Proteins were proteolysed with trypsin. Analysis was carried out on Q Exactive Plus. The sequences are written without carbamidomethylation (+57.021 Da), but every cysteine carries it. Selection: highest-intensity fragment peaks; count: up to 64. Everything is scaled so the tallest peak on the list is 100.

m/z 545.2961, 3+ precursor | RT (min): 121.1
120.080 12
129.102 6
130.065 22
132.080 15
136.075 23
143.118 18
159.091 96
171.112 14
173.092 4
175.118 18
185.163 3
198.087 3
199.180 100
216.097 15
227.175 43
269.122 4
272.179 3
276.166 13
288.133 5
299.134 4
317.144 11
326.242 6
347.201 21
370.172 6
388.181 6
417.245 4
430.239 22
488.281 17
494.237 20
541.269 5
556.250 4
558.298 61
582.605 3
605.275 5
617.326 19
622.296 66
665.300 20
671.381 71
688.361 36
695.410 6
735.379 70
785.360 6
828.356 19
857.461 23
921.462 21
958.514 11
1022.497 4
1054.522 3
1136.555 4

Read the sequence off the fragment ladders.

The uncharged mass of the precursor at m/z 545.2961 (3+) is 1632.866 Da.

y-ion ladder, read starting at the C-terminus, from H2O plus a proton (19.018):
y1 175.118: +156.100 = R
y2 276.166: +101.048 = T
y3 347.201: +71.035 = A
y4 494.237: +147.036 = M(+15.99)
y5 622.296: +128.059 = Q
y6 735.379: +113.083 = L/I
y7 921.462: +186.083 = W
y8 1022.497: +101.035 = T
y9 1136.555: +114.058 = N
Step from the last y ion to MH+: 497.32 = residues not identified by this step

The b series is read from the N-terminus and starts from a proton (1.007):
b2 227.175: +226.168 = perhaps L/I + L/I
b3 326.242: +99.067 = V

From b 326.242, y 1136.555 and the neutral mass: 172.08 = a gap that could be A + T

Result: [gap 226.168]V[gap 172.08]NTWLQM[Oxidation]ATR, incomplete where a mass is shown. Any L could be I.

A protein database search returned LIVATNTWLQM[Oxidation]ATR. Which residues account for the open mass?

226.168 Da is LI, whose residues add up to 226.168.
172.08 Da is AT, whose residues add up to 172.085.
The whole peptide comes to 1632.866 Da, against 1632.866 measured.

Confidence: near certain
Peak assignments: {"143.118": "VA-CO internal", "159.091": "imm W", "171.112": "VA internal", "173.092": "AT internal", "175.118": "y1+", "198.087": "TN-H2O internal", "199.180": "a2+", "216.097": "TN internal", "227.175": "b2+", "276.166": "y2+", "288.133": "TW internal", "299.134": "TNT-H2O internal", "317.144": "TNT internal", "326.242": "b3+", "347.201": "y3+", "388.181": "ATNT internal", "430.239": "y4-CH4SO+", "494.237": "y4+", "558.298": "y5-CH4SO+", "605.275": "y5-NH3+", "622.296": "y5+", "671.381": "y6-CH4SO+", "695.410": "b7-H2O+", "735.379": "y6+", "857.461": "y7-CH4SO+", "921.462": "y7+", "958.514": "y8-CH4SO+", "1022.497": "y8+", "1136.555": "y9+"}